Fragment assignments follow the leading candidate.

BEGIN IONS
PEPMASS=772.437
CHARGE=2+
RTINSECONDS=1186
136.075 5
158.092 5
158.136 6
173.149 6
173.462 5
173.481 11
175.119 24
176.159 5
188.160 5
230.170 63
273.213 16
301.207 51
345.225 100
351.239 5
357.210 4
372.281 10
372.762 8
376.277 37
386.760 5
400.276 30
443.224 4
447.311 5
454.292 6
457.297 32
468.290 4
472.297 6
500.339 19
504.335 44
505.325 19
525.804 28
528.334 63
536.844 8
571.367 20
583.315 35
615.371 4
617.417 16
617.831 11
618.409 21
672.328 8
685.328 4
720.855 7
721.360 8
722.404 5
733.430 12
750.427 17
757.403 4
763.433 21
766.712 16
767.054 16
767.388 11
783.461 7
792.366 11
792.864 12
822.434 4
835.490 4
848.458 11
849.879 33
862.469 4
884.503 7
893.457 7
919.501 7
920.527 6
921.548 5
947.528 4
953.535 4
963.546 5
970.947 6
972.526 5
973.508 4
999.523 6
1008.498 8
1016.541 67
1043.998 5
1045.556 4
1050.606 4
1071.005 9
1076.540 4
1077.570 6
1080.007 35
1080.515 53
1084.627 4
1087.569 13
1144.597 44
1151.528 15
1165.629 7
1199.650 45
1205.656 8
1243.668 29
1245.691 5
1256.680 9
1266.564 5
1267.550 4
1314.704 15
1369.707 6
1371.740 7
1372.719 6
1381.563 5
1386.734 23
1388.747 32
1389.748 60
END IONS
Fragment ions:
* 175.119 = y1+
* 345.225 = y3+
* 862.469 = y8+
* 1016.541 = y10+
* 1087.569 = y11+
* 1144.597 = y12+
* 1243.668 = y13+
* 301.207 = b1+
* 400.276 = b2+
* 457.297 = b3+
* 528.334 = b4+
* 783.461 = b7+
* 884.503 = b8+
* 1084.627 = b10+
* 1199.650 = b11+
* 1256.680 = b12+
* 158.092 = y1-NH3+
* 443.224 = y4-NH3+
* 999.523 = y10-NH3+
* 953.535 = b9-H2O+
* 273.213 = a1+
* 372.281 = a2+
* 500.339 = a4+
* 763.433 = p-H2O++
* 230.170 = tag ion
Peptide: [TMT6plex]-AVGAPGTTSLDGLR
Estimated probability: 99%
Modifications: a TMT 6/10/11-plex tag on the N-terminus
Chemical formula: C63[13C]4H115N18[15N]O22
Calculated mass: 1542.8569 Da
Cleavages seen: 11 of 13
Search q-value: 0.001
Protein: Thiamine pyrimidine synthase (CHLRE_07g332450v5, A8IGU4)
Residues: 312-325
Protein's organism: Chlamydomonas reinhardtii
Order taken from the database: P5-G6, S9-L10

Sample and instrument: The origin of the sample is Chlamydomonas reinhardtii. Sample details: material: extracellular vesicles from culture medium. Cleaved with trypsin. For these measurements the instrument was Orbitrap Fusion and fragmentation was done by HCD.